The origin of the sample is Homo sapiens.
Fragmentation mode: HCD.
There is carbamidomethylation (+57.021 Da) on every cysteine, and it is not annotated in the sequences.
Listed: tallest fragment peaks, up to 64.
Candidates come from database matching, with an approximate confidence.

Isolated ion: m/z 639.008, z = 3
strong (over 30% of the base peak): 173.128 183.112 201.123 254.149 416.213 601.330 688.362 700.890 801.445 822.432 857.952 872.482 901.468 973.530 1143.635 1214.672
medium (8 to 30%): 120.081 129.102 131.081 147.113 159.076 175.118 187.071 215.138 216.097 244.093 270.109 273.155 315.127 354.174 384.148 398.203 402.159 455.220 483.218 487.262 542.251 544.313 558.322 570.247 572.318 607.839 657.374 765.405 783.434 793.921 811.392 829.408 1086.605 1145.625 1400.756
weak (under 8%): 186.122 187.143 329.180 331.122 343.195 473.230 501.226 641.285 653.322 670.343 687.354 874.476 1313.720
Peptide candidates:
1. ISAGGESVAGITAISGKPGDK [99%]
Mods: none | Formula: C81H139N23O30 | Theoretical neutral mass: 1914.0058 Da | Explained intensity: 87% | Backbone bonds with an ion: 18 of 20 | Source protein: Calpastatin (CAST, P20810) | Residues: 107-127 | Precursor neutral mass: 1914.002 Da | Order taken from the database: P18-D20
Peak labels: y1-H2O at 129.102, internal-SA-CO at 131.081, y1 at 147.113, internal-SA at 159.076, a2 at 173.128, b2-H2O at 183.112, internal-GK at 186.122, internal-GE at 187.071, internal-IT-CO at 187.143, b2 at 201.123, internal-IT at 215.138, internal-SAG at 216.097, internal-GGE at 244.093, b3-H2O at 254.149, internal-PGD at 270.109, internal-SGK at 273.155, internal-AGGE at 315.127, b4 at 329.180, internal-GGES at 331.122, internal-AGIT at 343.195, y4-H2O at 398.203, y4 at 416.213, y5 at 544.313, y12++ at 572.318, y6 at 601.330, y13++ at 607.839, y14++ at 657.374, y7 at 688.362, y15++ at 700.890, y16++ at 765.405, y8-H2O at 783.434, y17++ at 793.921, y8 at 801.445, b10-H2O at 811.392, y18++ at 822.432, b10 at 829.408, y19++ at 857.952, y9 at 872.482, y20++ at 901.468, y10 at 973.530, y11 at 1086.605, y12 at 1143.635, y13 at 1214.672